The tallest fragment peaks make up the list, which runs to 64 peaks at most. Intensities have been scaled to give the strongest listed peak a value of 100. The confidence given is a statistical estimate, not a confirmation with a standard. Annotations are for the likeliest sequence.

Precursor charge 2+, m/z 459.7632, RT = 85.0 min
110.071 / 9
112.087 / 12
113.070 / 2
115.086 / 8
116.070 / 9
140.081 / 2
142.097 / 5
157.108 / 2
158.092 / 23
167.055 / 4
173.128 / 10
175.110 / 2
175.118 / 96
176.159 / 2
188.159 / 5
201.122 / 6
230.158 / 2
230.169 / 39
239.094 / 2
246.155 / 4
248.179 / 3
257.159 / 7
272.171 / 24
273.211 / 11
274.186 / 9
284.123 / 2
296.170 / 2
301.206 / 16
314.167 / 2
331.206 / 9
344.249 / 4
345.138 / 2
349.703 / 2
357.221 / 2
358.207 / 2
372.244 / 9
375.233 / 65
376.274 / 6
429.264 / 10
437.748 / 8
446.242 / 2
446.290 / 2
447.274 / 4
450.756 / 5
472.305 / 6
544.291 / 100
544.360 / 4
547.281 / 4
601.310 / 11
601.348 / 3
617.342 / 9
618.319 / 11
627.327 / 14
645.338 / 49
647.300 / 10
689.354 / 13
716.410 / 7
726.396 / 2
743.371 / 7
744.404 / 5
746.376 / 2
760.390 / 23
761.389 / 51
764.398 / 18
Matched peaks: R-17 immonium = 112.087 | y1-18 = 157.108 | y1-17 = 158.092 | int TV-28 = 173.128 | y1 = 175.118 | int TV = 201.122 | intact tag = 230.169 | y2-17 = 257.159 | a1 = 273.211 | y2 = 274.186 | b1 = 301.206 | a2 = 344.249 | int AGDT = 345.138 | y3-18 = 357.221 | y3-17 = 358.207 | b2 = 372.244 | y3 = 375.233 | b3 = 429.264 | prec-18^2 = 450.756 | b4 = 544.291 | y5 = 547.281 | a5 = 617.342 | y6 = 618.319 | b5-18 = 627.327 | b5 = 645.338 | a6 = 716.410 | b6-18 = 726.396 | b6 = 744.404
Proposed sequence: (+229.16)-AAGDTVR [high]
Modified residues: a TMT 6/10/11-plex tag on the N-terminus
Elemental formula: C35[13C]4H68N11[15N]O13
Calculated mass: 917.5133 Da
Bond coverage: 6 of 6
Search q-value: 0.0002
Source protein: Right handed beta helix domain-containing protein (CHLRE_12g552050v5, A0A2K3D641)
Protein positions: 516-522
Species: Chlamydomonas reinhardtii
Residues whose order the peaks leave open: none

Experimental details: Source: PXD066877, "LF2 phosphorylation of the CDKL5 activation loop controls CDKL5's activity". The sample was taken from Chlamydomonas reinhardtii. Recorded for this sample: method: TMT 6-plex, Q Exactive Plus. Digest: trypsin. Method used for fragmentation: HCD.